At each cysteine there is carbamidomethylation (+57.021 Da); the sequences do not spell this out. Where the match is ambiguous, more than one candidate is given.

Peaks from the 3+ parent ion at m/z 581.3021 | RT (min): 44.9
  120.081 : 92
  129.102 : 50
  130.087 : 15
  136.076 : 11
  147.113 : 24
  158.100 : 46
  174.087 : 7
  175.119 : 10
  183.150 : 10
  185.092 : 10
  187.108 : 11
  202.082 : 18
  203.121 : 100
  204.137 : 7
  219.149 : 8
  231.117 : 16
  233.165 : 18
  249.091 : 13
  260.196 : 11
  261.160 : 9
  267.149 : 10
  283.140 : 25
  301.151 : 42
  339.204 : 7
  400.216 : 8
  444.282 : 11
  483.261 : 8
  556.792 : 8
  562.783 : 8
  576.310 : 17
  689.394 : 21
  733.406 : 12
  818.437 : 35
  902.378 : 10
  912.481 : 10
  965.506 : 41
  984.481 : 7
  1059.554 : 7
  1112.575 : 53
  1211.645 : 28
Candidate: MVNSVVFFEITRDGK
Conf.: very strong
Calculated mass: 1740.8869 Da; Mass error: -1.4 ppm; Intensity explained: 69%; Observed mass: 1740.884 Da
Fragment annotation:
ion	m/z
Imm-F	120.081
y1-18	129.102
y1-17	130.087
y1	147.113
int NS-28	174.087
y2-17	187.108
int NS	202.082
a2	203.121
y2	204.137
b2	231.117
y3-18	301.151
y8^2	483.261
y9^2	556.792
y5	576.310
y6	689.394
y7	818.437
y8	965.506
y9	1112.575
y10	1211.645

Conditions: Recorded for this sample: run type: standard. The fragmentation method was HCD. No biological sample was used; the peptides were synthesised.